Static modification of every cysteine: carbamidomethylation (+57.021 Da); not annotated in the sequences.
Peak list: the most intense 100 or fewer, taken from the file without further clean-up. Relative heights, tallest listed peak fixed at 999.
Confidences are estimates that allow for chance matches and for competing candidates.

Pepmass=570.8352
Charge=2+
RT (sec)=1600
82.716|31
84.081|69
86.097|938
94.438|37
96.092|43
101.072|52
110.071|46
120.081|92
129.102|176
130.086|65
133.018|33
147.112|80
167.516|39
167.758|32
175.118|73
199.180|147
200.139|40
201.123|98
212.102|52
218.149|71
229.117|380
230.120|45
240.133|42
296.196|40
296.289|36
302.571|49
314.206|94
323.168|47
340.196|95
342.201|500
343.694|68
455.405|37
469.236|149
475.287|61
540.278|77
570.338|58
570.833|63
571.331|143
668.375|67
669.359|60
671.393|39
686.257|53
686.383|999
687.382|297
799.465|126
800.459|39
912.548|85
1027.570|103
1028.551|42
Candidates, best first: {"IDLIPNKEAK": "99%"}
Modified residues: none
Chemical formula: C51H89N13O16
Calculated mass: 1139.6550 Da
Mass error: +0.7 ppm
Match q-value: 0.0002
Source protein: Histidine kinase/HSP90-like ATPase domain-containing protein (ASPBRDRAFT_131464, A0A1L9UCE4)
Residues whose order the peaks leave open: P5-N6, K7-E8
Marked peaks: y_1 = 147.112; y_2 = 218.149; y_4 = 475.287; y_6 = 686.383; y_6^2 = 343.694; y_7 = 799.465; y_8 = 912.548; y_9 = 1027.570; b_2 = 229.117; b_3 = 342.201; y_1-H2O = 129.102; y_1-NH3 = 130.086; y_2-H2O = 200.139; y_6-H2O = 668.375; y_6-NH3 = 669.359; a_2 = 201.123; a_3 = 314.206; precursor^2 = 570.833; internal-PN = 212.102; internal-PNK = 340.196; internal-PNKE = 469.236; internal-PNKEA = 540.278; imm. K-NH3 = 84.081; imm. L/I = 86.097; b_2 isotope = 230.120; y_6 isotope = 687.382

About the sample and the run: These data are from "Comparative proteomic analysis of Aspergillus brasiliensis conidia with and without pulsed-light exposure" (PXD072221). Organism of origin: Aspergillus brasiliensis CBS 101740. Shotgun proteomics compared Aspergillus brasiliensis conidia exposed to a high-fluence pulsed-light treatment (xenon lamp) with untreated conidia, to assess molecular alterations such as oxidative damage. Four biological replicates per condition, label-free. The peptides result from digestion with trypsin. Spectra were acquired on Q Exactive HF.